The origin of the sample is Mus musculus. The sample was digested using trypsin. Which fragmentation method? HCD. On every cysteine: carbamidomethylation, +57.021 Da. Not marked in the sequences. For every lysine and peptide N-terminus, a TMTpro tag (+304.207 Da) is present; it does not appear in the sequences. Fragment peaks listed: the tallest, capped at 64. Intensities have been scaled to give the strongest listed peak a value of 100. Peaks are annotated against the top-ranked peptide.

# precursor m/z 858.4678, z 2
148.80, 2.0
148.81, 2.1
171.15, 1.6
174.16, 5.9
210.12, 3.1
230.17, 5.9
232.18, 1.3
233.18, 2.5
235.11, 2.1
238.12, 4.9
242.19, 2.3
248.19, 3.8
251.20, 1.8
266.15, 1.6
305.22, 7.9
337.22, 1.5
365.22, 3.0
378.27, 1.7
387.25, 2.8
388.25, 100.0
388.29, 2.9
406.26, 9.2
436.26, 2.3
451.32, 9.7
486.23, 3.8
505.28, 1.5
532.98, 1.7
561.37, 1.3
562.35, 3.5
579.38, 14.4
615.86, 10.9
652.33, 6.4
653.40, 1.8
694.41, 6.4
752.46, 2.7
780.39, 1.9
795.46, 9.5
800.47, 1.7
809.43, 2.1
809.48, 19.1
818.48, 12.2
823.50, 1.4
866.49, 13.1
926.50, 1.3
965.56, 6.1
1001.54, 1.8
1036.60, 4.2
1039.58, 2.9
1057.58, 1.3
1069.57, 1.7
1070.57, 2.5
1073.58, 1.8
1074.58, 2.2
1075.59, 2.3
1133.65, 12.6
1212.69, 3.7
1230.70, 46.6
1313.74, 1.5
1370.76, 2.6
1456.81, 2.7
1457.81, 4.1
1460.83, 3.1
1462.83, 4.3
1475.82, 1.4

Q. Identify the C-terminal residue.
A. That is lysine (K).

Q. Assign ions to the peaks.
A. y1 +K (451.32); y2 +Q (579.38); y3 +D (694.41); y4 +T (795.46); y5 +A (866.49); y6 +V (965.56); y7 +A (1036.60); y8 +P (1133.65); y9 +P (1230.70); y9(2+) (615.86); b1 +T[Phospho] (486.23); y2-H2O (561.37); y2-NH3 (562.35); y9-H2O (1212.69); b4-H3PO4 (653.40); b5-H3PO4 (752.46); b6-H3PO4 (823.50); b8-H3PO4 (1039.58); prec-H3PO4(2+) (809.48); int. PPA (266.15); int. PPAV (365.22); int. PPAVA (436.26); tag ion (305.22)

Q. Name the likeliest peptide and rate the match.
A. T[Phospho]PPAVATDQK
Conf.: confident